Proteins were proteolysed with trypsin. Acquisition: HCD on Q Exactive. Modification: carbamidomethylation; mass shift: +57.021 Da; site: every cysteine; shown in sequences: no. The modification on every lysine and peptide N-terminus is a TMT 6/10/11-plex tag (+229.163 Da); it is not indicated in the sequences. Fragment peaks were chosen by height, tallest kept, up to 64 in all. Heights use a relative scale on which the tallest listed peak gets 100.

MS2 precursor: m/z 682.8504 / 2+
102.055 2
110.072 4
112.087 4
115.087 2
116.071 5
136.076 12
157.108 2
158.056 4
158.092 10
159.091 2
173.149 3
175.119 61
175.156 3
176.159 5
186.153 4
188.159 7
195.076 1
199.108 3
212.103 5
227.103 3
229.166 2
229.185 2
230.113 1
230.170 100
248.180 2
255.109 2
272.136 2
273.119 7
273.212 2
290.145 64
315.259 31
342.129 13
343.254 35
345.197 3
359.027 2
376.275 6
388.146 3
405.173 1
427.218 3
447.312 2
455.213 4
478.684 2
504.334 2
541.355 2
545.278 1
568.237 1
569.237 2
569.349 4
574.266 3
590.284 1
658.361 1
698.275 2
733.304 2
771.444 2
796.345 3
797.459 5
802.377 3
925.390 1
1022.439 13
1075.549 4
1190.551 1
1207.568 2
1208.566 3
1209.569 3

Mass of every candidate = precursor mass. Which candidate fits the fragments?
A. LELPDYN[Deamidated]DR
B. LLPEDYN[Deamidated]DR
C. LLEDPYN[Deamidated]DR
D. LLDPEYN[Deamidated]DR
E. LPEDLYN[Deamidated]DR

Answer: E

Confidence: 0.99
Annotated peaks:
  102.055 imm. E
  112.087 imm. R-NH3
  136.076 imm. Y
  157.108 y1-H2O
  158.092 y1-NH3
  175.119 y1
  199.108 internal-PE-CO
  227.103 internal-PE
  230.170 intact tag
  272.136 y2-H2O
  273.119 y2-NH3
  290.145 y2
  315.259 a1
  342.129 internal-PED
  343.254 b1
  388.146 y3-NH3
  405.173 y3
  455.213 internal-PEDL
  541.355 a3
  568.237 y4
  569.349 b3
  733.304 internal-PEDLYN[Deamidated]
  796.345 y6
  797.459 b5
  925.390 y7
  1022.439 y8
  1075.549 b7